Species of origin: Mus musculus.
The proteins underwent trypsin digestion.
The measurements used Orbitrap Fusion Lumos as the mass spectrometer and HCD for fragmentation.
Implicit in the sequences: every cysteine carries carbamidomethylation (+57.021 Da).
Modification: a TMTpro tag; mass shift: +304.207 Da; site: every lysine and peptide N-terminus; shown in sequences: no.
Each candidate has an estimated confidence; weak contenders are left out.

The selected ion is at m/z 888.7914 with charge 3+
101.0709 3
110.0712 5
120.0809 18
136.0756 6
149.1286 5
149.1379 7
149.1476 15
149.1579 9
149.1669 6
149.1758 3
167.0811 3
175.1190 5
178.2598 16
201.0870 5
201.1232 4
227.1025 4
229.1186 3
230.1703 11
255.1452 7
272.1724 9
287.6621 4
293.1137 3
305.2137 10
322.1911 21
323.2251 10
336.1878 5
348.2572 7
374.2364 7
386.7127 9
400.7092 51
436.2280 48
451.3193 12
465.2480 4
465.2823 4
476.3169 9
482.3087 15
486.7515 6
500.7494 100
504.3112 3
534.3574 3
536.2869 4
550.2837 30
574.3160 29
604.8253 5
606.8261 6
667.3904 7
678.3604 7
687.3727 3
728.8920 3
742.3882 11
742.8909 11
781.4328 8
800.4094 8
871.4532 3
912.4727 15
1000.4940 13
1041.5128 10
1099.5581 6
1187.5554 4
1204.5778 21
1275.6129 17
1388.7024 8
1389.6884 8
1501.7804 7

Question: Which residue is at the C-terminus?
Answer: R, arginine.

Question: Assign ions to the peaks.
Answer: y1 (175.1190) | y2 (272.1724) | y4 (482.3087) | y6 (667.3904) | y7 (781.4328) | y8 (912.4727) | y9 (1041.5128) | y10 (1204.5778) | y11 (1275.6129) | y12 (1388.7024) | y13 (1501.7804) | y2-NH3 (255.1452) | y4-NH3 (465.2823) | y10-NH3 (1187.5554) | y13-H2O²⁺ (742.3882) | y13-NH3²⁺ (742.8909) | b3-CH4SO (574.3160) | b5-CH4SO (800.4094) | b6-CH4SO (871.4532) | b7-CH4SO (1000.4940) | b8-CH4SO (1099.5581) | a1 (348.2572) | immonium Q (101.0709) | immonium Y (136.0756) | whole tag (305.2137)

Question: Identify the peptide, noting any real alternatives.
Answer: AM(ox)DPEAEVLLAYEMNGQPLPR, 90%

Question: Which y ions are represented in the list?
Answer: y1, y2, y4, y6, y7, y8, y9, y10, y11, y12 and y13.

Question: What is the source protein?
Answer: Sulfite oxidase, mitochondrial (Suox, Q8R086), residues 340 to 360.

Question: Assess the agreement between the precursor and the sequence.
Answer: Error in ppm: +9.9 (calculated m/z 888.7826).